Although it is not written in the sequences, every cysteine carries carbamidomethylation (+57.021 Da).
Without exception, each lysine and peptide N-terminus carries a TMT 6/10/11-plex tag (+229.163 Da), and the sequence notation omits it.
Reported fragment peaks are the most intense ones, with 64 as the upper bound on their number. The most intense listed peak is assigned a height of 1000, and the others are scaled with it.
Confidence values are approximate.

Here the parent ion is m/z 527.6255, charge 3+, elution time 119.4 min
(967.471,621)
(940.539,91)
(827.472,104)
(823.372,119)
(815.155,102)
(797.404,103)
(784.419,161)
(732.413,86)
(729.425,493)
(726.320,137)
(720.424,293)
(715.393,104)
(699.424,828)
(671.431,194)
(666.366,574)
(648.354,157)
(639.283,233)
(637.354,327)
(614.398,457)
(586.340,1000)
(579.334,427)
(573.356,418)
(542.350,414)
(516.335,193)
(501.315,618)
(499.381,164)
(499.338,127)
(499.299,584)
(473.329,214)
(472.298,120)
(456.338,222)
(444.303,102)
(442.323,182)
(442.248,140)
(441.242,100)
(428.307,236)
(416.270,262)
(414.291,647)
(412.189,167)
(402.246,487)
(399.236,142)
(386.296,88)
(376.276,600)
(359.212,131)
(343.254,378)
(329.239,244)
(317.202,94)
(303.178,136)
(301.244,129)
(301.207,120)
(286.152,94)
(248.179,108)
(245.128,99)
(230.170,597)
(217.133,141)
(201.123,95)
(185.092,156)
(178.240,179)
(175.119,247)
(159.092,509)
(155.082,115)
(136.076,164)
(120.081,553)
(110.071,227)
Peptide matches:
- SVYSWDIVVQR [confident, 99%]
Theoretical neutral mass: 1579.8561 Da | Matched intensity: 34% | Cleavages seen: 10 of 10 | Protein: Eukaryotic translation initiation factor 3 subunit D (EIF3D, A0ABI8AAD7) | Protein positions: 261-271 | Protein's organism: Felis catus | Neutral mass: 1579.855 Da | Residues whose order the peaks leave open: none
Fragment annotation: 136.076 imm(Y); 159.092 imm(W); 175.119 y1; 230.170 tag ion; 286.152 y2-NH3; 303.178 y2; 317.202 b1; 402.246 y3; 416.270 b2; 501.315 y4; 579.334 b3; 614.398 y5; 648.354 b4-H2O; 666.366 b4; 729.425 y6; 967.471 b6

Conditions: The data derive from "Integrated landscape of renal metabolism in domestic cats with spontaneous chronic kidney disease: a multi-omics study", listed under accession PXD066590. The sample is from Felis catus. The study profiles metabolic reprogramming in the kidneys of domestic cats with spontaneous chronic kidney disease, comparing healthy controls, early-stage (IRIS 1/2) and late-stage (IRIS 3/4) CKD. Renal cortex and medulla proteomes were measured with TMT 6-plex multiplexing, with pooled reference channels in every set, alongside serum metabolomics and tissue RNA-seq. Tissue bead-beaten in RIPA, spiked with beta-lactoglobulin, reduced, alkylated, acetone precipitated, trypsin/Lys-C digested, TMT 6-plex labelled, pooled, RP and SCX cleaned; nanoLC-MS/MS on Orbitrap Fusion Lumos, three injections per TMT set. Sample conditions: material: kidney medulla. Proteins were proteolysed with trypsin. For these measurements the instrument was Orbitrap Fusion Lumos.